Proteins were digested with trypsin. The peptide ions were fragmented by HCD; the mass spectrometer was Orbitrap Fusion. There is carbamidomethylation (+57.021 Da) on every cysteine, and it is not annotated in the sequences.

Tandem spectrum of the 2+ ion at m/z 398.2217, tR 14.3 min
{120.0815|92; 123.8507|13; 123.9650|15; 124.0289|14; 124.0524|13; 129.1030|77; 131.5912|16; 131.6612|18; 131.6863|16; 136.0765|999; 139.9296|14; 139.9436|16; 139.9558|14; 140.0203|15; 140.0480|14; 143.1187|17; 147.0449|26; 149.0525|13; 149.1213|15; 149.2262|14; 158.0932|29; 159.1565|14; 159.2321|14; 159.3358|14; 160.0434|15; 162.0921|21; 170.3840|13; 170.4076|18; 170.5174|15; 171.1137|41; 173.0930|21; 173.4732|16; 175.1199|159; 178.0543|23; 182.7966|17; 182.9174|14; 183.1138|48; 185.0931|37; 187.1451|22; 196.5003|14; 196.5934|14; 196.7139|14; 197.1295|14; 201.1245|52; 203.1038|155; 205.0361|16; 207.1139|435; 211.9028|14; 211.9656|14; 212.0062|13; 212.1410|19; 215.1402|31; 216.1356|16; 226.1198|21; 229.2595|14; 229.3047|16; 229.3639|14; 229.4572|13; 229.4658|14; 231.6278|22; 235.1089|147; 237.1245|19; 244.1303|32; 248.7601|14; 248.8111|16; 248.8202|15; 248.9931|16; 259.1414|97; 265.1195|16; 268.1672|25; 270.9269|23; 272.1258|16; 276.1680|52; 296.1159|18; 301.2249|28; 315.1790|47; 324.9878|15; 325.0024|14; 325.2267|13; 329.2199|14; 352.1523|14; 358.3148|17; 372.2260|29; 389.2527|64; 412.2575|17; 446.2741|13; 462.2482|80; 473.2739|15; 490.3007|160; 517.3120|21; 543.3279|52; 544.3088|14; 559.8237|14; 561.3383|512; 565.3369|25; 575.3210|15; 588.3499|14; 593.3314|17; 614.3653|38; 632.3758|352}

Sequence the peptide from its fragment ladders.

The uncharged mass of the precursor at m/z 398.2217 (2+) is 794.429 Da.

y ions read from the C-terminal end; the starting point is water plus a proton (19.018):
y1 175.1199: +156.1021 = R
y2 276.1680: +101.0481 = T
y3 389.2527: +113.0847 = L/I
y4 490.3007: +101.0480 = T
y5 561.3383: +71.0376 = A
y6 632.3758: +71.0375 = A
MH+ exceeds the last y ion by 163.06, corresponding to Y

Match: YAATITR, calculated mass 794.429 Da. Caveat: nothing in these steps tells L from I.

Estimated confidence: 99%
Peak annotations: imm. Y (136.0765) | y1-NH3 (158.0932) | int. AT (173.0930) | y1 (175.1199) | int. TI-CO (187.1451) | int. TI-H2O (197.1295) | a2 (207.1139) | int. TI (215.1402) | int. AAT-H2O (226.1198) | b2 (235.1089) | int. AAT (244.1303) | y2-NH3 (259.1414) | y2 (276.1680) | y3-NH3 (372.2260) | y3 (389.2527) | y4-NH3 (473.2739) | y4 (490.3007) | y5-H2O (543.3279) | y5-NH3 (544.3088) | y5 (561.3383) | y6-H2O (614.3653) | y6 (632.3758)